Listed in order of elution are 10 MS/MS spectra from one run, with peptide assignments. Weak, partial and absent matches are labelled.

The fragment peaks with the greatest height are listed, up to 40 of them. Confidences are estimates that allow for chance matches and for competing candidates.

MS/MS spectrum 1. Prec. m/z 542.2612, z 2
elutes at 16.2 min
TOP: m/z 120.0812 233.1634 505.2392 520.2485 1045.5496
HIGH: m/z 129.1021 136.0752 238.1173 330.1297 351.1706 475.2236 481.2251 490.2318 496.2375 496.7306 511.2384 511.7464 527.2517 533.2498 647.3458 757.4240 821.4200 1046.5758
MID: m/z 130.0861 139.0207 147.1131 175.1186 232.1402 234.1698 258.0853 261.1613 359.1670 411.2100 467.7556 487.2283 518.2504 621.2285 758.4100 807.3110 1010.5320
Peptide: no confident match

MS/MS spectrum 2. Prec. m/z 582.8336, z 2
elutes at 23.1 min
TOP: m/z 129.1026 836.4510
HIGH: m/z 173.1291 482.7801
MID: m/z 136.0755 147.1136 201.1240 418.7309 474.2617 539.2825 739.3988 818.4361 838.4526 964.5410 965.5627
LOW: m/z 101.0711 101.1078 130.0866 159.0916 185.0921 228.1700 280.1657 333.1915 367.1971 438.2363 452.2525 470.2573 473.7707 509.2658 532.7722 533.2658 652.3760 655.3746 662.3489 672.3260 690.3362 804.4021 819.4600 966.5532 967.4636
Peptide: TVKENILYGK (0.40) or something else (0.60)
Annotation: 147.1136 -> y1; 367.1971 -> y3; 836.4510 -> y7; 418.7309 -> y7^2; 964.5410 -> y8; 482.7801 -> y8^2; 201.1240 -> b2; 129.1026 -> y1-18; 130.0866 -> y1-17; 818.4361 -> y7-18; 473.7707 -> y8-18^2; 474.2617 -> y8-17^2; 173.1291 -> a2; 228.1700 -> internal VK; 101.1078 -> imm. K; 136.0755 -> imm. Y

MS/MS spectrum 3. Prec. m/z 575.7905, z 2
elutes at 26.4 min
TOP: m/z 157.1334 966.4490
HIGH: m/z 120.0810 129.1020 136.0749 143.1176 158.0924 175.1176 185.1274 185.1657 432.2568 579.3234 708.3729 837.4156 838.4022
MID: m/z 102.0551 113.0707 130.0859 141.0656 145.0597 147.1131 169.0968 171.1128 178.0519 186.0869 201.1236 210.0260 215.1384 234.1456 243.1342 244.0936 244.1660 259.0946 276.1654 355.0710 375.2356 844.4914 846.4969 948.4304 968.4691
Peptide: ELAEEFGISR (0.98)
Mods: none
Chemical formula: C50H79N13O18
Calculated mass: 1149.5666 Da
Annotation: 175.1176 -> y1; 375.2356 -> y3; 432.2568 -> y4; 579.3234 -> y5; 708.3729 -> y6; 837.4156 -> y7; 243.1342 -> b2; 158.0924 -> y1-17; 102.0551 -> a1; 215.1384 -> a2; 120.0810 -> imm. F

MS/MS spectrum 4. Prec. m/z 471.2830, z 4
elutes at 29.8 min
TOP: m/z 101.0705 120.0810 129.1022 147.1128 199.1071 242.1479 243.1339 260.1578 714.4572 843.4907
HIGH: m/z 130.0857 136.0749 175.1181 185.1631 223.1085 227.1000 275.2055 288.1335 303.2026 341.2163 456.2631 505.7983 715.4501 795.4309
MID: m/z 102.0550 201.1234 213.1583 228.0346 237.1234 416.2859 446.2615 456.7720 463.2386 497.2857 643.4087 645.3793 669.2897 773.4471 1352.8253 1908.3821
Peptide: no confident match

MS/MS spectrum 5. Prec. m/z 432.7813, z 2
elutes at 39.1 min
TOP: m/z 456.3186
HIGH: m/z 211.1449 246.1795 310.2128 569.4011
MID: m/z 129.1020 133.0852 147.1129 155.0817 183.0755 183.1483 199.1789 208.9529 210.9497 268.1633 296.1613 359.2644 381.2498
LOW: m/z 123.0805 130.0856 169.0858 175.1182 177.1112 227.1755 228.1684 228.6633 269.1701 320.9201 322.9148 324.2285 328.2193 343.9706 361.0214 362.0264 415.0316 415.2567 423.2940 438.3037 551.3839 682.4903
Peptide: unknown

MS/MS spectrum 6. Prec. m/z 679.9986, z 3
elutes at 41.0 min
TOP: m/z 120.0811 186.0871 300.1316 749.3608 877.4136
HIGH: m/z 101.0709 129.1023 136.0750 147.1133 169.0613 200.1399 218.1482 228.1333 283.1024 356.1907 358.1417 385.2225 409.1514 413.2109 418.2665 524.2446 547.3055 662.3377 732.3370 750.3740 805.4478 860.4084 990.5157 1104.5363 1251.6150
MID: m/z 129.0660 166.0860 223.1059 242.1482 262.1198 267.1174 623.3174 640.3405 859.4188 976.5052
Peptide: GQNIQVM[Oxidation]FNLQSDESIAK (0.99)
Mods: oxidation on M7
Chemical formula: C86H140N24O31S
Calculated mass: 2036.9837 Da
Annotation: 147.1133 -> y1; 218.1482 -> y2; 418.2665 -> y4; 547.3055 -> y5; 662.3377 -> y6; 749.3608 -> y7; 877.4136 -> y8; 990.5157 -> y9; 1104.5363 -> y10; 1251.6150 -> y11; 186.0871 -> b2; 300.1316 -> b3; 413.2109 -> b4; 640.3405 -> b6; 129.1023 -> y1-18; 200.1399 -> y2-18; 732.3370 -> y7-17; 859.4188 -> y8-18; 860.4084 -> y8-17; 169.0613 -> b2-17; 283.1024 -> b3-17; 524.2446 -> b5-17; 623.3174 -> b6-17; 228.1333 -> internal NI; 242.1482 -> internal IQ; 262.1198 -> internal FN; 356.1907 -> internal QNI; 409.1514 -> internal M[Oxidation]FN; 101.0709 -> imm. Q; 120.0811 -> imm. F

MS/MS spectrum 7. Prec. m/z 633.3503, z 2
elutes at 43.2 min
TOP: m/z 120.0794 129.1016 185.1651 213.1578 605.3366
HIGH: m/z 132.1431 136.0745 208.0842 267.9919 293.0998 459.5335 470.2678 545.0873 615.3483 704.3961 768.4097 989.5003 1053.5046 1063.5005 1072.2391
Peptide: LVDAVYAIVM[Oxidation]R (0.65) or something else (0.35)
Annotation: 605.3366 -> y5; 768.4097 -> y6; 213.1578 -> b2; 185.1651 -> a2; 136.0745 -> imm. Y

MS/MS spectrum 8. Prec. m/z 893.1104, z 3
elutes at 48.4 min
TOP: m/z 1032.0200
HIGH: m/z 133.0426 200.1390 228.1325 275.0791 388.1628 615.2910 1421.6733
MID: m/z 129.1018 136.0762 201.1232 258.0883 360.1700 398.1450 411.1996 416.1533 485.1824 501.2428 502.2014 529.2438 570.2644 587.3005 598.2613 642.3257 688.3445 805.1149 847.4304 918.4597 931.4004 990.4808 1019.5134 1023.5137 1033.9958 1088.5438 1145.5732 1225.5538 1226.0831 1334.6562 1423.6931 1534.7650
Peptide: no confident match

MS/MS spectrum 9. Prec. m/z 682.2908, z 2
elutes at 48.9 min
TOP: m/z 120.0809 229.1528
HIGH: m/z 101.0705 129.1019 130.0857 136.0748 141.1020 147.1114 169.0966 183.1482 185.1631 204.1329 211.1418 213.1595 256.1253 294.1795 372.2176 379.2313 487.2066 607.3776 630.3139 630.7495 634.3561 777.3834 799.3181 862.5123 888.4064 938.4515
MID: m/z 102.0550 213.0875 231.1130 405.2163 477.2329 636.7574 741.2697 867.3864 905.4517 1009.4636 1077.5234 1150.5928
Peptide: no reliable match

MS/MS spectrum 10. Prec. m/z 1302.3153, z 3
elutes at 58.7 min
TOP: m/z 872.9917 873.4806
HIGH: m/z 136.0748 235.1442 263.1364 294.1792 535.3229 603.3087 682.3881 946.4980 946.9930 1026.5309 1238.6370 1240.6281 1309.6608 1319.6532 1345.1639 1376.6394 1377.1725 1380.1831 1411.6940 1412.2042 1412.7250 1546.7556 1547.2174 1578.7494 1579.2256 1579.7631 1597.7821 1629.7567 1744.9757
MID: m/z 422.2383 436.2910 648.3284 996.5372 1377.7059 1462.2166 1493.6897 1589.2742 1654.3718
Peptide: VYGTNLTGNYANSANM[Oxidation]NLVM[Oxidation]PPIKAPDSGSLFLQFK (0.90)
Mods: oxidation on M16 and oxidation on M20
Chemical formula: C174H270N44O54S2
Calculated mass: 3903.9175 Da
Annotation: 294.1792 -> y2; 422.2383 -> y3; 535.3229 -> y4; 682.3881 -> y5; 1238.6370 -> y11; 1309.6608 -> y12; 1744.9757 -> y16; 872.9917 -> y16^2; 946.4980 -> y17^2; 1411.6940 -> y26^2; 1578.7494 -> y29^2; 263.1364 -> b2; 648.3284 -> b6; 1546.7556 -> b30-18^2; 1547.2174 -> b30-17^2; 235.1442 -> a2; 436.2910 -> internal PPIK; 136.0748 -> imm. Y; 946.9930 -> y17^2 M+1; 1412.2042 -> y26^2 M+1

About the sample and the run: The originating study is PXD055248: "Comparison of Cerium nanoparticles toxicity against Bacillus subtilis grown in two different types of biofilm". The biological material was derived from Bacillus subtilis. The study compares the proteome of Bacillus subtilis grown in two biofilm modes, pellicle biofilm and swarming, and the bacterial response to cerium oxide and SiO2 nanoparticles at high and low concentrations in each mode. Shotgun proteomics was used to find differences linked to growth mode, such as sporulation, and to nanoparticle exposure, such as iron homeostasis. Experimental condition: strain: NCIB3610. Digestion was done with trypsin. Analysis was carried out on Q Exactive.